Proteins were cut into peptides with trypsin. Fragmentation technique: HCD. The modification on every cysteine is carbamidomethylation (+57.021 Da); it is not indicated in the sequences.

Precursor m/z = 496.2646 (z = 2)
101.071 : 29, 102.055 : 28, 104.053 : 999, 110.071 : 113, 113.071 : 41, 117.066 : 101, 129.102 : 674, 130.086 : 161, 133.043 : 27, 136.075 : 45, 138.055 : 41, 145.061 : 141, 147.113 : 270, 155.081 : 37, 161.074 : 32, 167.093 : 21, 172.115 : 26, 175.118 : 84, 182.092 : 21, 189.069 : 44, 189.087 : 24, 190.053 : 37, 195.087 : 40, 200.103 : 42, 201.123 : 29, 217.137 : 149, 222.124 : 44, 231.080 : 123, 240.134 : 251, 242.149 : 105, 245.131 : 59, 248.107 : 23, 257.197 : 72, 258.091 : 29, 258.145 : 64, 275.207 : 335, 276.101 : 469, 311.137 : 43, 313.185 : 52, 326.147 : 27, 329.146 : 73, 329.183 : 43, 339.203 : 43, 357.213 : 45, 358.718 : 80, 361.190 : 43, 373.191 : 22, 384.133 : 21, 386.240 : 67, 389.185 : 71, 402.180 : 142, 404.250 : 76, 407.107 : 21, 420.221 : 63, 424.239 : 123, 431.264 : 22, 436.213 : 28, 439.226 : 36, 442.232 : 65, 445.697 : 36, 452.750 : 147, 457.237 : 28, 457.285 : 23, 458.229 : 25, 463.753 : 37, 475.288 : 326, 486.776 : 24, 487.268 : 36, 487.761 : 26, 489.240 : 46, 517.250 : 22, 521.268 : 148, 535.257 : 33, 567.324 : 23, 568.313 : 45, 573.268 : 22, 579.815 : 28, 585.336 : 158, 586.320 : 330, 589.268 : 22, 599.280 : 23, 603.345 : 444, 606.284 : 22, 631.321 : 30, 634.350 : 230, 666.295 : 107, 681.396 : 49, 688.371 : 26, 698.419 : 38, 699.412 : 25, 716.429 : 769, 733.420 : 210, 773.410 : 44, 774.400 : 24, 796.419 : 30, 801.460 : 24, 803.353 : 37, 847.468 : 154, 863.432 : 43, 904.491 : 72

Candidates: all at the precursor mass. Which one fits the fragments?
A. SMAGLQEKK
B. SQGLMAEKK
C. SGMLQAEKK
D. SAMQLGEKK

Candidate C. Count the b and y ions that match: 5 for A, 7 for B, 14 for C and 5 for D.

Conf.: 0.99
Matched peaks:
- 147.113: y1
- 275.207: y2
- 404.250: y3
- 475.288: y4
- 603.345: y5
- 716.429: y6
- 358.718: y6²⁺
- 847.468: y7
- 424.239: y7²⁺
- 904.491: y8
- 452.750: y8²⁺
- 145.061: b2
- 276.101: b3
- 389.185: b4
- 129.102: y1-H2O
- 130.086: y1-NH3
- 257.197: y2-H2O
- 386.240: y3-H2O
- 585.336: y5-H2O
- 586.320: y5-NH3
- 698.419: y6-H2O
- 258.091: b3-H2O
- 117.066: a2
- 248.107: a3
- 361.190: a4
- 161.074: internal GM-CO
- 189.069: internal GM
- 200.103: internal QA
- 217.137: internal ML-CO
- 240.134: internal EK-H2O
- 242.149: internal LQ
- 245.131: internal ML
- 258.145: internal EK
- 311.137: internal QAE-H2O
- 313.185: internal LQA
- 329.146: internal QAE
- 329.183: internal AEK
- 373.191: internal MLQ
- 442.232: internal LQAE
- 457.237: internal QAEK
- 101.071: Imm-Q
- 102.055: Imm-E
- 104.053: Imm-M